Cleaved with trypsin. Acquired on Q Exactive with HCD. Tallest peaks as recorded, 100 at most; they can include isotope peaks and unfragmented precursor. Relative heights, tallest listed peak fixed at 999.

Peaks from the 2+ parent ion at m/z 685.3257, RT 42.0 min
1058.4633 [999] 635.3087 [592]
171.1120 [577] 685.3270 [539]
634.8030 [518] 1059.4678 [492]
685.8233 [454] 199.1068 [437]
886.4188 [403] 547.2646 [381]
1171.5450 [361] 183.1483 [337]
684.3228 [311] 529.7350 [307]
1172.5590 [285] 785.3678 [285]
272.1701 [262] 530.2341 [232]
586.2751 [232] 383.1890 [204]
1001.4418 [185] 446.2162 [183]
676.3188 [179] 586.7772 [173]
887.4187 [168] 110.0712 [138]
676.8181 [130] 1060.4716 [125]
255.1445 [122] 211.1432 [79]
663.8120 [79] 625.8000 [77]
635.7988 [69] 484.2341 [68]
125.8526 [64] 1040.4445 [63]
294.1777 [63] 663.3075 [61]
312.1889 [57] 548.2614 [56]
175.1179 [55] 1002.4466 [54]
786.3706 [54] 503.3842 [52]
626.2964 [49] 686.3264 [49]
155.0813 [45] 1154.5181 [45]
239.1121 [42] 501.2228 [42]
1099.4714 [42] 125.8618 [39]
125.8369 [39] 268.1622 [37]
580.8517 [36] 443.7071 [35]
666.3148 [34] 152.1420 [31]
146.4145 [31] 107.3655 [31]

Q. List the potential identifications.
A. TPLGDTTHTC(pam)PR (confidence 90%)

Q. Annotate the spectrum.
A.
| m/z | ion |
|---|---|
| 1058.4633 | y9 |
| 635.3087 | y11^2 isotope |
| 171.1120 | a2 |
| 685.3270 | parent^2 |
| 634.8030 | y11^2 |
| 1059.4678 | y9 isotope |
| 685.8233 | parent^2 isotope |
| 199.1068 | b2 |
| 886.4188 | y7 |
| 547.2646 | y4 |
| 1171.5450 | y10 |
| 183.1483 | int. PL-CO |
| 529.7350 | y9^2 |
| 785.3678 | y6 |
| 272.1701 | y2 |
| 530.2341 | y9^2 isotope |
| 586.2751 | y10^2 |
| 383.1890 | int. PLGD |
| 1001.4418 | y8 |
| 446.2162 | y3 |
| 676.3188 | parent-H2O^2 |
| 586.7772 | y10^2 isotope |
| 887.4187 | y7 isotope |
| 110.0712 | Imm-H |
| 676.8181 | parent-H2O^2 isotope |
| 1060.4716 | y9 2nd isotope |
| 255.1445 | y2-NH3 |
| 211.1432 | int. PL |
| 625.8000 | y11-H2O^2 |
| 484.2341 | b5 |
| 1040.4445 | y9-H2O |
| 294.1777 | b3-H2O |
| 312.1889 | b3 |
| 175.1179 | y1 |
| 1002.4466 | y8 isotope |
| 786.3706 | y6 isotope |
| 626.2964 | y11-H2O^2 isotope |
| 686.3264 | parent^2 2nd isotope |
| 1154.5181 | y10-NH3 |
| 239.1121 | int. TH |
| 501.2228 | y8^2 |
| 268.1622 | int. PLG |
| 443.7071 | y7^2 |
| 666.3148 | y5-H2O |

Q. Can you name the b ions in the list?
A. b2, b3 and b5.

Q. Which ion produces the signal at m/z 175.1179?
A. m/z 175.1179: y1, the last residue (R), charge 1+.

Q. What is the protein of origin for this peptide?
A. Immunoglobulin heavy constant gamma 3 (IGHG3, P01860, Homo sapiens), residues 102 to 113.